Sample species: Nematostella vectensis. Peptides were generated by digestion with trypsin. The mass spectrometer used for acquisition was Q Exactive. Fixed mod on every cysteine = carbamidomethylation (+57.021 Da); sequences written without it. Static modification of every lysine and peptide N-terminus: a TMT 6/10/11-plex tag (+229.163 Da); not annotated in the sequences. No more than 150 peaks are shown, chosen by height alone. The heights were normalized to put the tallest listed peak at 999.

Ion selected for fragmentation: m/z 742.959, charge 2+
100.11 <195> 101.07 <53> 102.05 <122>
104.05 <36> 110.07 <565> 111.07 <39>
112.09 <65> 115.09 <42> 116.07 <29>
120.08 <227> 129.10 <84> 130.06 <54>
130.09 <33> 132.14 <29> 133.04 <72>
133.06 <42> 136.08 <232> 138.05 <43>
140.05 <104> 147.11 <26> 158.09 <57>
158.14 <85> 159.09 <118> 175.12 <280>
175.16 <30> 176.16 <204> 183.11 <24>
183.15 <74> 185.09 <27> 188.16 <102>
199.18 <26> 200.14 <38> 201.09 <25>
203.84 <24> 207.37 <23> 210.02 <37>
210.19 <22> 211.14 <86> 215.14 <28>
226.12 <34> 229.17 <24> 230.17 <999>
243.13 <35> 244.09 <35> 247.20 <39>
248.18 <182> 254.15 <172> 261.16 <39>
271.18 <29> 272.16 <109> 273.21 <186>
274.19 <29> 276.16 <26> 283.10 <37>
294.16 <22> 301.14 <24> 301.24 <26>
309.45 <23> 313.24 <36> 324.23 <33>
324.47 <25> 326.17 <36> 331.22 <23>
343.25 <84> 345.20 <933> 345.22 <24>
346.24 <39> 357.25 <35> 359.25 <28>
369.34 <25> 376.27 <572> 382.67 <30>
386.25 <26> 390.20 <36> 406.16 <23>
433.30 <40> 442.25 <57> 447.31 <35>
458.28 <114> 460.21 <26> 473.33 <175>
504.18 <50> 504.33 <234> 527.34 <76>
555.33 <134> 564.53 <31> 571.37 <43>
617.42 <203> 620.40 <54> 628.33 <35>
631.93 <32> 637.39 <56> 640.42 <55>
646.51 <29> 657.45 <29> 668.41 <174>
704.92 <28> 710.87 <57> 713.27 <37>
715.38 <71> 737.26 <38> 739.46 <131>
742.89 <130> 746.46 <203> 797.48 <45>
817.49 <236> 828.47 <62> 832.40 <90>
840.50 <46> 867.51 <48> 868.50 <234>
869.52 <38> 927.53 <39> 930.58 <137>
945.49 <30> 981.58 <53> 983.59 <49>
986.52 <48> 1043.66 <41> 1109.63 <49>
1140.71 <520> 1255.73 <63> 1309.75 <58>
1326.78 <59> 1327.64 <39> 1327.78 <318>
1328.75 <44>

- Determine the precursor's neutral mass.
  1483.903 Da, from (m/z − 1.00728) × 2.

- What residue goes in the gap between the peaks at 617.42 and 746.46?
  The distance between the peaks is 129.04, which fits the residue mass of glutamate (E), 129.04.

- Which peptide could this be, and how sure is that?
  #1 DPLLAELQK [0.99]

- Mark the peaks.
  230.17 -> tag ion, 345.20 -> b1, 376.27 -> y1, 1140.71 -> y8, 817.49 -> y5, 504.33 -> y2, 868.50 -> b6, 746.46 -> y4, 617.42 -> y3, 668.41 -> b4, 930.58 -> y6, 555.33 -> b3, 739.46 -> b5, 102.05 -> imm. E, 527.34 -> a3, 442.25 -> b2, 637.39 -> internal PLLAEL, 640.42 -> a4, 981.58 -> b7, 101.07 -> imm. Q, 1109.63 -> b8, 840.50 -> a6, 1043.66 -> y7, 324.23 -> internal PLL, 359.25 -> y1-NH3

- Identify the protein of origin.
  Uncharacterized protein (NEMVEDRAFT_v1g243709, A7S9A1), residues 226 to 234.

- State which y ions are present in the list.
  y1, y2, y3, y4, y5, y6, y7 and y8.

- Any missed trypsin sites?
  Zero missed sites.

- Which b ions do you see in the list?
  b1, b2, b3, b4, b5, b6, b7 and b8.